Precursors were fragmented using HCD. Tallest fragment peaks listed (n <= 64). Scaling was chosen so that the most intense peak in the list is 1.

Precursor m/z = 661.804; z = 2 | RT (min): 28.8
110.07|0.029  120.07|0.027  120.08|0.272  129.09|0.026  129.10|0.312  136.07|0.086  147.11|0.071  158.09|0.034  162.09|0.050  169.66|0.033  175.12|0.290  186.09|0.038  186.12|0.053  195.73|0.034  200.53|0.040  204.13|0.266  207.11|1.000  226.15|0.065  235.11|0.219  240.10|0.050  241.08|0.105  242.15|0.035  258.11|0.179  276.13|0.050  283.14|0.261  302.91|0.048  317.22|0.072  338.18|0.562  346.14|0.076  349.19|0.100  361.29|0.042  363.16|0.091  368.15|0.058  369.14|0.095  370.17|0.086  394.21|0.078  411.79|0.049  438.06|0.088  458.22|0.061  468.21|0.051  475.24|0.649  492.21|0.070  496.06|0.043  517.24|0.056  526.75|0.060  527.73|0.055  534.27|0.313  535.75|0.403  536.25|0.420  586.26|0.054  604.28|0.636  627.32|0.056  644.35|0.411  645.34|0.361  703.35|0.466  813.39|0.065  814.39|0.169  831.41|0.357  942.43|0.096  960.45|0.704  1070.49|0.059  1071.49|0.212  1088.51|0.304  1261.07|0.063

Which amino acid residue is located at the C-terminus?
Arginine, R.

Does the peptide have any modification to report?
None.

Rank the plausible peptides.
SFQEQVEHYR - 0.99

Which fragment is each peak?
175.12 [y1]; 338.18 [y2]; 475.24 [y3]; 604.28 [y4]; 703.35 [y5]; 831.41 [y6]; 960.45 [y7]; 1088.51 [y8]; 235.11 [b2]; 363.16 [b3]; 492.21 [b4]; 158.09 [y1-NH3]; 813.39 [y6-H2O]; 814.39 [y6-NH3]; 1070.49 [y8-H2O]; 535.75 [y8-H2O²⁺]; 536.25 [y8-NH3²⁺]; 346.14 [b3-NH3]; 207.11 [a2]; 240.10 [int QE-H2O]; 258.11 [int QE]; 276.13 [int FQ]; 110.07 [immonium H]; 120.08 [immonium F]; 136.07 [immonium Y]

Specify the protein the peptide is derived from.
U2 snRNP-associated SURP motif-containing protein (U2SURP, O15042), residues 870 to 879.

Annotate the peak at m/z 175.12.
m/z 175.12 is y1: the last residue (R), charge 1+.

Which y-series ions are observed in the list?
y1, y2, y3, y4, y5, y6, y7 and y8.